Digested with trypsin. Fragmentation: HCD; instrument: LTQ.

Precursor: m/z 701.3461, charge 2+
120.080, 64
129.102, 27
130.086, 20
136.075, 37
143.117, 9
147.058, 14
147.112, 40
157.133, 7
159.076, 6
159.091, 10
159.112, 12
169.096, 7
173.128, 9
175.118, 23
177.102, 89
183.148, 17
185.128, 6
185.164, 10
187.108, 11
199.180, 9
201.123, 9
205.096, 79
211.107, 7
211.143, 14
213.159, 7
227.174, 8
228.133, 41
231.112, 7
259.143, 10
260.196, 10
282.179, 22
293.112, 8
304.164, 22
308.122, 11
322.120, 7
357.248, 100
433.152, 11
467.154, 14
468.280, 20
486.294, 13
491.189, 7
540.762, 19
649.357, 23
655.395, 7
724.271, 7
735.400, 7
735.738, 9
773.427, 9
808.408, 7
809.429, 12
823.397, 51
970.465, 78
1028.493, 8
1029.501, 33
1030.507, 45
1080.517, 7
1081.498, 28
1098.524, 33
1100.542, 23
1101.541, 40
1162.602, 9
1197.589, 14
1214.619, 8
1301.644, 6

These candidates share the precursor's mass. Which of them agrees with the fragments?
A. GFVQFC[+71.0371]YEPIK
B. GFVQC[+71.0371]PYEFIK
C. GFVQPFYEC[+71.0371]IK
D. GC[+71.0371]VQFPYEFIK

Answer: A
Counting the matched b and y ions gives 11 for A, 7 for B, 7 for C and 2 for D.

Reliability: highly likely
Assignments: 120.080: immonium F, 129.102: y1-H2O, 130.086: y1-NH3, 136.075: immonium Y, 147.112: y1, 177.102: a2, 183.148: int PI-CO, 205.096: b2, 211.143: int PI, 228.133: int VQ, 260.196: y2, 293.112: int YE, 304.164: b3, 322.120: int FC[+71.0371], 357.248: y3, 467.154: int C[+71.0371]YE, 468.280: y4-H2O, 486.294: y4, 540.762: y8-H2O^2+, 649.357: y5, 823.397: y6, 970.465: y7, 1080.517: y8-H2O, 1081.498: y8-NH3, 1098.524: y8, 1197.589: y9